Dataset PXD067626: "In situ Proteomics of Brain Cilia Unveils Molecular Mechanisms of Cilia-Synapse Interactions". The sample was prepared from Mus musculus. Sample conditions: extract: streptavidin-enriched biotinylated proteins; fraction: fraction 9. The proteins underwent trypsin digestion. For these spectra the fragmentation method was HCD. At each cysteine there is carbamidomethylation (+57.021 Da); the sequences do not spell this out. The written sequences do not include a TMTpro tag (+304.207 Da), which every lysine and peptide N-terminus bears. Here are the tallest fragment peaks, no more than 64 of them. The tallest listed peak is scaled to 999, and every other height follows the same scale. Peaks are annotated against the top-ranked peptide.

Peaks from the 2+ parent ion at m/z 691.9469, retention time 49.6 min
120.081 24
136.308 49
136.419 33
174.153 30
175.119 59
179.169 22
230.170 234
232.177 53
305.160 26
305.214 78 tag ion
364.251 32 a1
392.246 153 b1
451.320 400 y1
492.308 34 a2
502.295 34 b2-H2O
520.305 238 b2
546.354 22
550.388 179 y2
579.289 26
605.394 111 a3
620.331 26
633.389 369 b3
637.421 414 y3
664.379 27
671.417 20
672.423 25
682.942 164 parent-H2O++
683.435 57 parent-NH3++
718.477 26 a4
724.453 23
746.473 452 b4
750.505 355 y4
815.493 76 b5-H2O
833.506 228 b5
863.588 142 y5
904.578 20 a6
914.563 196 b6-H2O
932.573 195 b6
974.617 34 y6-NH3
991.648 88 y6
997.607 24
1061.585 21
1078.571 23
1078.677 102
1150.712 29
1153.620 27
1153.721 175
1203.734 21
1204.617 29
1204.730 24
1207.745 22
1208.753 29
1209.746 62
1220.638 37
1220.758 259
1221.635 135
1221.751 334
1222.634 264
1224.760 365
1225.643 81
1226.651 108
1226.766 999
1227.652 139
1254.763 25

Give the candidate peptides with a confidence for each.
* SQILSVK - 99%

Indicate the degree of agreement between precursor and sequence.
The expected m/z is 691.9468, making the error +0.2 ppm.

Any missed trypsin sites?
It has none.

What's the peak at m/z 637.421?
It is y3 at m/z 637.421: the last 3 residues (SVK), charge 1+.